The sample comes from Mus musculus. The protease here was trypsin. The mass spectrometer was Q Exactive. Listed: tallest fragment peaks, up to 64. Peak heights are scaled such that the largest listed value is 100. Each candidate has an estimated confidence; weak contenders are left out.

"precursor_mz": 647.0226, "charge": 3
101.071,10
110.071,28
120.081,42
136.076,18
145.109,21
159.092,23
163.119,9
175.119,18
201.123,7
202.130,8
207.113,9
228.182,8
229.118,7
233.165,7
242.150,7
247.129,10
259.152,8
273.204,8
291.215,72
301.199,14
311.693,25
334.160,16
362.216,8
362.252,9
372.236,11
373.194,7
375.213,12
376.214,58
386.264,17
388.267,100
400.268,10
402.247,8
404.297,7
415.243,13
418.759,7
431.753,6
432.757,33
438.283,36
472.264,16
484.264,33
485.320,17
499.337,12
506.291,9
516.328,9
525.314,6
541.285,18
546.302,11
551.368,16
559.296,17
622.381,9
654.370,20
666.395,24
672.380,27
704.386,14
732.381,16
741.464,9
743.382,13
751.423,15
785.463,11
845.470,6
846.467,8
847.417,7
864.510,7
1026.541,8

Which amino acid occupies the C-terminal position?
Residue: lysine (K).

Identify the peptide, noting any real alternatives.
1. (+144.10)-NNVSLLQSC(+57.02)IDLFK(+144.10) - 99%

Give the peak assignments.
101.071 = imm(Q), 120.081 = imm(F), 145.109 = cleaved tag, 259.152 = b1, 273.204 = y1-18, 291.215 = y1, 373.194 = b2, 438.283 = y2, 472.264 = b3, 541.285 = b4-18, 551.368 = y3, 559.296 = b4, 654.370 = b5-18, 666.395 = y4, 672.380 = b5, 785.463 = b6, 1026.541 = y7

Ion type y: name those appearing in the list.
y1, y2, y3, y4 and y7.

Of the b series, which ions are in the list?
b1, b2, b3, b4, b5 and b6.